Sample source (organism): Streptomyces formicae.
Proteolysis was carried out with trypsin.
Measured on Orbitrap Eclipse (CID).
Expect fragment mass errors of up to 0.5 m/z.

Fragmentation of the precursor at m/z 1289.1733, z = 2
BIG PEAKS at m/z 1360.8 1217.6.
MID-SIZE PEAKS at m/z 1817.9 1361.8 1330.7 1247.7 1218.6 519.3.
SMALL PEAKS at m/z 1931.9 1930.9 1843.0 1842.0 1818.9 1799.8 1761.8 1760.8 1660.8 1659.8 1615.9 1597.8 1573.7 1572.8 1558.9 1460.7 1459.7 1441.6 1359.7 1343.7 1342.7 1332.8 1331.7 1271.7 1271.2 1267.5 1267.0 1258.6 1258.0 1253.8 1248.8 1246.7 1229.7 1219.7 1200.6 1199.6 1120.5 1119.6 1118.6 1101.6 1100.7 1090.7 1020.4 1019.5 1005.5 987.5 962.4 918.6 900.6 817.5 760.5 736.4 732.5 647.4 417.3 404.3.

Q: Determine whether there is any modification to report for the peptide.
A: Yes. Modification(s): a TMTpro tag on the N-terminus.

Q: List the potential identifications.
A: (+304.21)-VDQLGTSLELPTGPEGFDEIR 99%

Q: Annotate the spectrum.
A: y3 at 417.3, y6 at 736.4, y8 at 962.4, y9 at 1019.5, y10 at 1120.5, y11 at 1217.6, y12 at 1330.7, y13 at 1459.7, y14 at 1572.8, y15 at 1659.8, y16 at 1760.8, y17 at 1817.9, y18 at 1930.9, b1 at 404.3, b2 at 519.3, b3 at 647.4, b4 at 760.5, b5 at 817.5, b6 at 918.6, b7 at 1005.5, b8 at 1118.6, b9 at 1247.7, b10 at 1360.8, b12 at 1558.9, b13 at 1615.9, b15 at 1842.0, y11-H2O at 1199.6, y13-H2O at 1441.6, y17-H2O at 1799.8, b7-H2O at 987.5, b8-H2O at 1100.7, b9-H2O at 1229.7, b10-H2O at 1342.7, b13-H2O at 1597.8, a4 at 732.5, a8 at 1090.7, y9 iso1 at 1020.4, b8 iso1 at 1119.6, y11 iso1 at 1218.6, b9 iso1 at 1248.8, y12 iso1 at 1331.7, b10 iso1 at 1361.8, y13 iso1 at 1460.7, y14 iso1 at 1573.7, y15 iso1 at 1660.8, y16 iso1 at 1761.8, y17 iso1 at 1818.9, b15 iso1 at 1843.0, y18 iso1 at 1931.9

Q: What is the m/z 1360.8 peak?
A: The signal at m/z 1360.8 is annotated b10: the first 10 residues (VDQLGTSLEL), charge 1+.

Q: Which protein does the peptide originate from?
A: ATPase dynein-related AAA domain-containing protein (KY5_4894, A0A291QE66), residues 270 to 290.

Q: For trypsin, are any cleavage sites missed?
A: There are none.